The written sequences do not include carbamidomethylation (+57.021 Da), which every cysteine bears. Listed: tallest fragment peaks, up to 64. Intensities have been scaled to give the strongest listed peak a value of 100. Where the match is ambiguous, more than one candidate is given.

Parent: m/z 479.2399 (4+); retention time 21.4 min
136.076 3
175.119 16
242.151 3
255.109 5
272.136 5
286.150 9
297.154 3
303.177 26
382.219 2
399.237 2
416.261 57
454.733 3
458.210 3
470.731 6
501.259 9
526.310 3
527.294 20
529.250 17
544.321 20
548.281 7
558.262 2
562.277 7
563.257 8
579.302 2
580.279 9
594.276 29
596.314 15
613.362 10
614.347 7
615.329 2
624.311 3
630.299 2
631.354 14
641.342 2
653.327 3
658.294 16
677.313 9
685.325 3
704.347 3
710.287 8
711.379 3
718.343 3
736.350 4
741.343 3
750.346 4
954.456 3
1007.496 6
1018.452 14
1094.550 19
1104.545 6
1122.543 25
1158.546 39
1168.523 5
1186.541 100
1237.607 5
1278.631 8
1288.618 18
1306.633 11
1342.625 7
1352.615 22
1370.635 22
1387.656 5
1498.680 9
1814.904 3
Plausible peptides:
1. DRWAEM[Oxidation]GRPAPSQLQR, almost certain
PTMs: oxidation on M6 | Formula: C80H128N28O25S | Calculated monoisotopic mass: 1912.9326 Da | Error: -1.1 ppm | Taxon: Sordaria macrospora | Measured neutral mass: 1912.930 Da | Order not fixed by the main ion series: D1-R2, M6-R8
Interpreted peaks: y1 175.119 | int QL 242.151 | b2-NH3 255.109 | b2 272.136 | y2-NH3 286.150 | y2 303.177 | int GRPA 382.219 | y3-NH3 399.237 | y3 416.261 | b3 458.210 | a4 501.259 | y4-H2O 526.310 | y4-NH3 527.294 | b4 529.250 | y4 544.321 | y14+++ 548.281 | b9++ 558.262 | a5 630.299 | y5 631.354 | b5 658.294 | y6-NH3 711.379 | b8-CH4SO 954.456 | b8 1018.452 | b10-CH4SO 1122.543 | a10 1158.546 | b10-H2O 1168.523 | b10 1186.541 | b12-CH4SO 1306.633 | a12 1342.625 | b12-H2O 1352.615 | b12 1370.635 | b13 1498.680

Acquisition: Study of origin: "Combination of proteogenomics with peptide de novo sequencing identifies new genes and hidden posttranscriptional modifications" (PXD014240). Sample: Sordaria macrospora. Sample conditions: strain: R19027 (wild type); genotype: wild type; genome: PRJNA391581; material: mycelium; time: 7 days; medium: BMM liquid medium; method: trypsin digestion, pH 8. The enzyme used for digestion was trypsin.